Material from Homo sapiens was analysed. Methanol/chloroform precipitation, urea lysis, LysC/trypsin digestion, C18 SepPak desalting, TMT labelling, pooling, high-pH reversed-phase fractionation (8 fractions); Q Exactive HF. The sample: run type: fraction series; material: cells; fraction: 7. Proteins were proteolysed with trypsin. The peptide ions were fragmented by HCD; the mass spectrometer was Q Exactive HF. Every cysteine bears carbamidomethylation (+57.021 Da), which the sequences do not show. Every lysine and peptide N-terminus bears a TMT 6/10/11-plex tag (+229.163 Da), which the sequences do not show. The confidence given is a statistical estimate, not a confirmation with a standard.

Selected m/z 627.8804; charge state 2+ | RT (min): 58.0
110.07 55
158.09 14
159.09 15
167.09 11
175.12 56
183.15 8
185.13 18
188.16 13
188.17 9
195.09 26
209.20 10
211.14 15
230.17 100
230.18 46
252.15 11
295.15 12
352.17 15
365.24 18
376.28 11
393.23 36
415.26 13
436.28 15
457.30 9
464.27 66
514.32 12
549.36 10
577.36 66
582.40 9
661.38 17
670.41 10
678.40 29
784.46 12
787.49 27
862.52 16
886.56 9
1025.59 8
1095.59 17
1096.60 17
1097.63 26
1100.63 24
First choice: YALPLVGHR (high, 99%)
Modified residues: only the fixed ones
Chemical formula: C56[13C]4H96N15[15N]O13
Monoisotopic mass: 1253.7447 Da
Bond coverage: 6 of 8
Species: Homo sapiens
Assignments: 110.07 (immonium H); 158.09 (y1-NH3); 167.09 (internal-GH-CO); 175.12 (y1); 183.15 (internal-LP-CO); 185.13 (internal-AL); 195.09 (internal-GH); 211.14 (internal-LP); 230.17 (intact tag); 295.15 (y2-NH3); 352.17 (y3-NH3); 365.24 (a1); 393.23 (b1); 436.28 (a2); 464.27 (b2); 549.36 (a3); 577.36 (b3); 661.38 (y6-NH3); 678.40 (y6); 787.49 (b5); 862.52 (y8); 886.56 (b6)